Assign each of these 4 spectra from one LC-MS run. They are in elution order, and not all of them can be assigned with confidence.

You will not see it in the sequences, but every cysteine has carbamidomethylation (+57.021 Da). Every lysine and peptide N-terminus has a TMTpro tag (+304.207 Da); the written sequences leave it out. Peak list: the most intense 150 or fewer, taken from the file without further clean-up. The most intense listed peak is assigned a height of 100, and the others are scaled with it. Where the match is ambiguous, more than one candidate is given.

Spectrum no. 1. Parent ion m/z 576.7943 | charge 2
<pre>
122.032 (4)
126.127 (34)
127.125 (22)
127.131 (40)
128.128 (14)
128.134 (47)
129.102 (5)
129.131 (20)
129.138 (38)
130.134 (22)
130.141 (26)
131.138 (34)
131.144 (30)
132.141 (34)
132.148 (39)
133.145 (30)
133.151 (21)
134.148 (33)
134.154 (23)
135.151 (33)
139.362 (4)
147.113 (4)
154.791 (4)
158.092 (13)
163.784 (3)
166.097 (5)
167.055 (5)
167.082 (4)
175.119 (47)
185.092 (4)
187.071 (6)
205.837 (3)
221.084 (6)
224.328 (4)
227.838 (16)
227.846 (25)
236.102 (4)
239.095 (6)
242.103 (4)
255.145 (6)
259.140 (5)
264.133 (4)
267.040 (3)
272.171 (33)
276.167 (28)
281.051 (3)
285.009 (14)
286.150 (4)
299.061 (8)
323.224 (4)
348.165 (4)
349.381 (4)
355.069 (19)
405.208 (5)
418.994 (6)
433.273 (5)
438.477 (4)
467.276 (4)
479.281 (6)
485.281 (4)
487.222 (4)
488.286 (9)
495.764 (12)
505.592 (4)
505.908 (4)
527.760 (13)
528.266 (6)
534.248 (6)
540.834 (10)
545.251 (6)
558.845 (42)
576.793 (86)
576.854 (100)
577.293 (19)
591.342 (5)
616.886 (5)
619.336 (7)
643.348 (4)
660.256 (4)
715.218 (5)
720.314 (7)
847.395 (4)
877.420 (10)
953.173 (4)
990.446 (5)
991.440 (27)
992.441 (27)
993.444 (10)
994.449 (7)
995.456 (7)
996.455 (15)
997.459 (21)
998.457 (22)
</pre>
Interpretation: QGEEETR (0.95)
Theoretical neutral mass: 1151.5743 Da
Bonds covered: 5 of 6
Assignments:
175.119,y(1)
276.167,y(2)
405.208,y(3)
534.248,y(4)
720.314,y(6)
433.273,b(1)
619.336,b(3)
877.420,b(5)
158.092,y(1)-NH3
259.140,y(2)-NH3
591.342,a(3)
576.793,precursor^2
126.127,reporter ion
127.125,reporter ion
127.131,reporter ion
128.128,reporter ion
128.134,reporter ion
129.131,reporter ion
129.138,reporter ion
130.134,reporter ion
130.141,reporter ion
131.138,reporter ion
131.144,reporter ion
132.141,reporter ion
132.148,reporter ion
133.145,reporter ion
133.151,reporter ion
134.148,reporter ion
134.154,reporter ion
135.151,reporter ion
577.293,precursor^2 13C

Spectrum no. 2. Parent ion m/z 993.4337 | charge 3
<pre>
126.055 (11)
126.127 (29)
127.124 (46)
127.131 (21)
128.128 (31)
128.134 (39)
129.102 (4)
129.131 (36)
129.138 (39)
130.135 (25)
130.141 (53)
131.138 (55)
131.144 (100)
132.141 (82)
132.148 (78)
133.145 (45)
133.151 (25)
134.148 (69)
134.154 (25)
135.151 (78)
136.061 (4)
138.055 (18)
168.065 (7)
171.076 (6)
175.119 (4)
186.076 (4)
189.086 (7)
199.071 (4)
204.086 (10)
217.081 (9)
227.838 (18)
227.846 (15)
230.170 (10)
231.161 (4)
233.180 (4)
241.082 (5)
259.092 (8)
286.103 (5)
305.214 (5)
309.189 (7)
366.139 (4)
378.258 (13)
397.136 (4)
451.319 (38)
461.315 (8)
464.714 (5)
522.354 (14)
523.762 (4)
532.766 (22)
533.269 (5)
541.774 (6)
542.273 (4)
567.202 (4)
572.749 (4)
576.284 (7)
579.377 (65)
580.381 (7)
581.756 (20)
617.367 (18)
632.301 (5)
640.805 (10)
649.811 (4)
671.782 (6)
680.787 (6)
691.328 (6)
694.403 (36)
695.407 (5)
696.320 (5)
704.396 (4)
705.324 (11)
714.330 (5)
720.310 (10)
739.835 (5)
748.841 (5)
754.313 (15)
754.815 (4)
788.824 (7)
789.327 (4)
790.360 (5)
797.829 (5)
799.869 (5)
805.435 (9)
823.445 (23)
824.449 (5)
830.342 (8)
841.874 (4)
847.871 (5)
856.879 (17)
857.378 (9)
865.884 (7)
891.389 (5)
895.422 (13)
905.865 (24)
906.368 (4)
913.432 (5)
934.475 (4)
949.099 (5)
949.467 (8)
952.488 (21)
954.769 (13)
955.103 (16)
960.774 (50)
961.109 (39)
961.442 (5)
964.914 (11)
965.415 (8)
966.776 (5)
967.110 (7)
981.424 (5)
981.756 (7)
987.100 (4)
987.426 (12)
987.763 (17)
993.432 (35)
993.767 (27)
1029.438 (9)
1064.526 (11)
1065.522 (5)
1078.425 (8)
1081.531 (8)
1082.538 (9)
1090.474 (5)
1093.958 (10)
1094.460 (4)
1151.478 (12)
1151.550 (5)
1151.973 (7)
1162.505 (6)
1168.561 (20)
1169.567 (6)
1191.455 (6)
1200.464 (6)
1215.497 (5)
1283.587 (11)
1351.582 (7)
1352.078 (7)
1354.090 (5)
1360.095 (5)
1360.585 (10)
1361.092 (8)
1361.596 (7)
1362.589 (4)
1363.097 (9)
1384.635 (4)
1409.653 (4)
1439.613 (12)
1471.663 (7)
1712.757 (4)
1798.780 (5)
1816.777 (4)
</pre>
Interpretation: RSS[Phospho]SGSTDSEESTDSEEEDGAK (0.40); alternatively RS[Phospho]SSGSTDSEESTDSEEEDGAK (0.25); alternatively RSSSGS[Phospho]TDSEESTDSEEEDGAK (0.15); alternatively RSSSGST[Phospho]DSEESTDSEEEDGAK (0.05)
These differ only in where the modification sits.
Assignments for the first candidate:
451.319,y(1)
522.354,y(2)
579.377,y(3)
694.403,y(4)
823.445,y(5)
952.488,y(6)
1081.531,y(7)
1168.561,y(8)
1283.587,y(9)
1384.635,y(10)
1471.663,y(11)
1816.777,y(14)
461.315,b(1)
231.161,b(1)^2
1162.505,b(8)
581.756,b(8)^2
754.313,b(11)^2
797.829,b(12)^2
905.865,b(14)^2
1078.425,b(17)^2
1200.464,b(19)^2
805.435,y(5)-H2O
934.475,y(6)-H2O
1798.780,y(14)-H2O
617.367,b(3)-H3PO4
309.189,b(3)-H3PO4^2
704.396,b(4)-H3PO4
464.714,b(6)-H2O^2
1064.526,b(8)-H3PO4
532.766,b(8)-H3PO4^2
572.749,b(8)-H2O^2
1151.550,b(9)-H3PO4
576.284,b(9)-H3PO4^2
640.805,b(10)-H3PO4^2
680.787,b(10)-H2O^2
1409.653,b(11)-H3PO4
705.324,b(11)-H3PO4^2
748.841,b(12)-H3PO4^2
788.824,b(12)-H2O^2
1712.757,b(14)-H3PO4
856.879,b(14)-H3PO4^2
964.914,b(16)-H3PO4^2
1029.438,b(17)-H3PO4^2
1093.958,b(18)-H3PO4^2
1151.478,b(19)-H3PO4^2
1191.455,b(19)-H2O^2
1215.497,b(21)-H3PO4^2
960.774,precursor-H3PO4^3
987.426,precursor-H2O^3
993.432,precursor^3
171.076,ST-H2O internal
189.086,ST internal
199.071,TD-H2O internal
217.081,TD internal
241.082,EE-H2O internal
259.092,EE internal
305.214,intact tag
126.127,reporter ion
127.124,reporter ion
127.131,reporter ion
128.128,reporter ion
128.134,reporter ion
129.131,reporter ion
129.138,reporter ion
130.135,reporter ion
130.141,reporter ion
131.138,reporter ion
131.144,reporter ion
132.141,reporter ion
132.148,reporter ion
133.145,reporter ion
133.151,reporter ion
134.148,reporter ion
134.154,reporter ion
135.151,reporter ion
533.269,b(8)-H3PO4^2 13C
580.381,y(3) 13C
695.407,y(4) 13C
754.815,b(11)^2 13C
789.327,b(12)-H2O^2 13C
824.449,y(5) 13C
857.378,b(14)-H3PO4^2 13C
906.368,b(14)^2 13C
961.109,precursor-H3PO4^3 13C
961.442,precursor-H3PO4^3 13C2
965.415,b(16)-H3PO4^2 13C
987.763,precursor-H2O^3 13C
993.767,precursor^3 13C
1065.522,b(8)-H3PO4 13C
1082.538,y(7) 13C
1094.460,b(18)-H3PO4^2 13C
1151.973,b(19)-H3PO4^2 13C
1169.567,y(8) 13C

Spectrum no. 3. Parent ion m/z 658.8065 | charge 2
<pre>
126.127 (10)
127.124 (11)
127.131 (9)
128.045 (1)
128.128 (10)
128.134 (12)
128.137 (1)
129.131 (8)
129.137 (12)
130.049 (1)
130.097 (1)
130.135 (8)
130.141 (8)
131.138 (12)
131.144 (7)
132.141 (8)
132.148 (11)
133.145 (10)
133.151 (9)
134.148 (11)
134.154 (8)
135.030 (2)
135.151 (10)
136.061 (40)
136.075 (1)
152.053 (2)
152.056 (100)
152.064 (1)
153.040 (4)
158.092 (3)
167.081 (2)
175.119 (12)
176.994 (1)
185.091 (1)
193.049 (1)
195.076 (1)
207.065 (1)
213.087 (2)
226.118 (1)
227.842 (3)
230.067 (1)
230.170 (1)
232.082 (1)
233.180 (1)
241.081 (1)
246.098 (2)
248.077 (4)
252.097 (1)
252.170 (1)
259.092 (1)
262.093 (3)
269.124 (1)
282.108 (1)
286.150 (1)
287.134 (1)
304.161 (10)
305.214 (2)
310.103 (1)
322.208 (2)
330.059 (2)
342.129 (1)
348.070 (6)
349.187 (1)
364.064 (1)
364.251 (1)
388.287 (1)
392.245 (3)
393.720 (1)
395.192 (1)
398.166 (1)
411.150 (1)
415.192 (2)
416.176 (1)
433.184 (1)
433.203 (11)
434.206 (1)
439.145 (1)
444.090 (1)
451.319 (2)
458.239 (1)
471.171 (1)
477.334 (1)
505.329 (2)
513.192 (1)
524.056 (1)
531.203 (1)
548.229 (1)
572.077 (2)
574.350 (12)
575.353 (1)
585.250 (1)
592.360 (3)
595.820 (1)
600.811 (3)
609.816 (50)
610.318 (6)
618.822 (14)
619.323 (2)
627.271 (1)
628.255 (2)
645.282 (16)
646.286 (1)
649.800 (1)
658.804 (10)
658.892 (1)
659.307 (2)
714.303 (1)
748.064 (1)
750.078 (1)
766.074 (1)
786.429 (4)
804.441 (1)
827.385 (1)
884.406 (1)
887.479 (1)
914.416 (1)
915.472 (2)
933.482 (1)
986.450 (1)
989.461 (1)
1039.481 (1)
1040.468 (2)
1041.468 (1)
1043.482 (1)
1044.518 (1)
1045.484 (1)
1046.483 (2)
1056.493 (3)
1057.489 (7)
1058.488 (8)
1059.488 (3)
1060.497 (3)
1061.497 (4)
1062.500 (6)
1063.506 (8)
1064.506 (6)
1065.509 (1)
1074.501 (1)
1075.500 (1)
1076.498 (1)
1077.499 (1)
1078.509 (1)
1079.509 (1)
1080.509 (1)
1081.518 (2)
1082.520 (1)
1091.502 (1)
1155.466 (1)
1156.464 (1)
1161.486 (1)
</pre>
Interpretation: SLS[Phospho]PDEER (0.99)
Theoretical neutral mass: 1315.5982 Da
Bonds covered: 7 of 7
Assignments:
175.119,y(1)
304.161,y(2)
433.203,y(3)
548.229,y(4)
645.282,y(5)
392.245,b(1)
505.329,b(2)
884.406,b(5)
158.092,y(1)-NH3
286.150,y(2)-H2O
287.134,y(2)-NH3
415.192,y(3)-H2O
416.176,y(3)-NH3
531.203,y(4)-NH3
627.271,y(5)-H2O
628.255,y(5)-NH3
714.303,y(6)-H3PO4
827.385,y(7)-H3PO4
574.350,b(3)-H3PO4
786.429,b(5)-H3PO4
915.472,b(6)-H3PO4
1044.518,b(7)-H3PO4
364.251,a(1)
477.334,a(2)
609.816,precursor-H3PO4^2
649.800,precursor-H2O^2
658.804,precursor^2
342.129,PDE internal
471.171,PDEE internal
305.214,intact tag
126.127,reporter ion
127.124,reporter ion
127.131,reporter ion
128.128,reporter ion
128.134,reporter ion
128.137,reporter ion
129.131,reporter ion
129.137,reporter ion
130.135,reporter ion
130.141,reporter ion
131.138,reporter ion
131.144,reporter ion
132.141,reporter ion
132.148,reporter ion
133.145,reporter ion
133.151,reporter ion
134.148,reporter ion
134.154,reporter ion
135.151,reporter ion
434.206,y(3) 13C
575.353,b(3)-H3PO4 13C
610.318,precursor-H3PO4^2 13C
646.286,y(5) 13C
659.307,precursor^2 13C

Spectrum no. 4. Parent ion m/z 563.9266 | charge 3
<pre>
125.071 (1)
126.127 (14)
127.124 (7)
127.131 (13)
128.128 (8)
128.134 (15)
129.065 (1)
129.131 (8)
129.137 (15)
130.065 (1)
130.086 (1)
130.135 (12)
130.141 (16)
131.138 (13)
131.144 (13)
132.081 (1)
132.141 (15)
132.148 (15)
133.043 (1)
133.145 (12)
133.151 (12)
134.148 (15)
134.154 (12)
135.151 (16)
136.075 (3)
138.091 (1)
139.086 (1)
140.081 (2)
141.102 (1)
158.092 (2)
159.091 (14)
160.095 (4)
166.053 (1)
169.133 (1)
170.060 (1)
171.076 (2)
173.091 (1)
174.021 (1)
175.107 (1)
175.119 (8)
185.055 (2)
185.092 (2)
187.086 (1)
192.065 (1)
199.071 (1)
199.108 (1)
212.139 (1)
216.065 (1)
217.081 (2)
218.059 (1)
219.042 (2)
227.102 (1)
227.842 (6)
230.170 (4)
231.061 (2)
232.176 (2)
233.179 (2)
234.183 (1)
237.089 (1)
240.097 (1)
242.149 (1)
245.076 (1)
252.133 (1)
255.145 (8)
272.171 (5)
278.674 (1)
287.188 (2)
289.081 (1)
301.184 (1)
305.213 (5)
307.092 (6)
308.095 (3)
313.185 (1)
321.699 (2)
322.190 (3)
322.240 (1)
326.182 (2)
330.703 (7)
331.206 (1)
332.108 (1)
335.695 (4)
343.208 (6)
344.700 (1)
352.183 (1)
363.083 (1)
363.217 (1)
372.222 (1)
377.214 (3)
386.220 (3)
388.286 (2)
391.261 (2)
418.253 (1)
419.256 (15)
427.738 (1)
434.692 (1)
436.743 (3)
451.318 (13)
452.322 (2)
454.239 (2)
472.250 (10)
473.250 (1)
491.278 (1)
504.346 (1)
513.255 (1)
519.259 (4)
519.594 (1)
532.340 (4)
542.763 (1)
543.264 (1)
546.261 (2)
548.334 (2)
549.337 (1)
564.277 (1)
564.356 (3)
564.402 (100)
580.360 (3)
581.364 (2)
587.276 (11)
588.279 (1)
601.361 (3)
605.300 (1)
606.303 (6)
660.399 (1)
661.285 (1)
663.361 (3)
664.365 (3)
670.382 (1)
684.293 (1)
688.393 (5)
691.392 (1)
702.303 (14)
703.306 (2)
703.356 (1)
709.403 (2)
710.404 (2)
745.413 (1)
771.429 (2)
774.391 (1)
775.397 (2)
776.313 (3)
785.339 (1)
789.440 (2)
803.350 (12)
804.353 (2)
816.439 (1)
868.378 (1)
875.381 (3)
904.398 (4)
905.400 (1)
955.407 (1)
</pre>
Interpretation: NLS[Phospho]STTDDEAPR (0.95)
Theoretical neutral mass: 1688.7579 Da
Bonds covered: 10 of 11
Assignments:
175.119,y(1)
272.171,y(2)
343.208,y(3)
472.250,y(4)
587.276,y(5)
702.303,y(6)
803.350,y(7)
904.398,y(8)
419.256,b(1)
532.340,b(2)
158.092,y(1)-NH3
255.145,y(2)-NH3
326.182,y(3)-NH3
454.239,y(4)-H2O
684.293,y(6)-H2O
785.339,y(7)-H2O
601.361,b(3)-H3PO4
688.393,b(4)-H3PO4
789.440,b(5)-H3PO4
391.261,a(1)
504.346,a(2)
199.071,TD-H2O internal
217.081,TD internal
231.061,DD internal
245.076,DE internal
332.108,TDD internal
305.213,intact tag
126.127,reporter ion
127.124,reporter ion
127.131,reporter ion
128.128,reporter ion
128.134,reporter ion
129.131,reporter ion
129.137,reporter ion
130.135,reporter ion
130.141,reporter ion
131.138,reporter ion
131.144,reporter ion
132.141,reporter ion
132.148,reporter ion
133.145,reporter ion
133.151,reporter ion
134.148,reporter ion
134.154,reporter ion
135.151,reporter ion
473.250,y(4) 13C
588.279,y(5) 13C
703.306,y(6) 13C
804.353,y(7) 13C
905.400,y(8) 13C

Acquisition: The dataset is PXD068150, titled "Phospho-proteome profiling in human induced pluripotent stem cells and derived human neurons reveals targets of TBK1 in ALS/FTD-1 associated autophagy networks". The sample under study is from Homo sapiens. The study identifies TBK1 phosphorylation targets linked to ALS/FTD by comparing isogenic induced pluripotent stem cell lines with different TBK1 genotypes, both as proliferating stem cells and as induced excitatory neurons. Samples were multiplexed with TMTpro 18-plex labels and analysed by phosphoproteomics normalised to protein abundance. Sample details: method: TMTpro 18-plex, Orbitrap HCD MS2. Protein cleavage by trypsin. Fragmentation was carried out by HCD.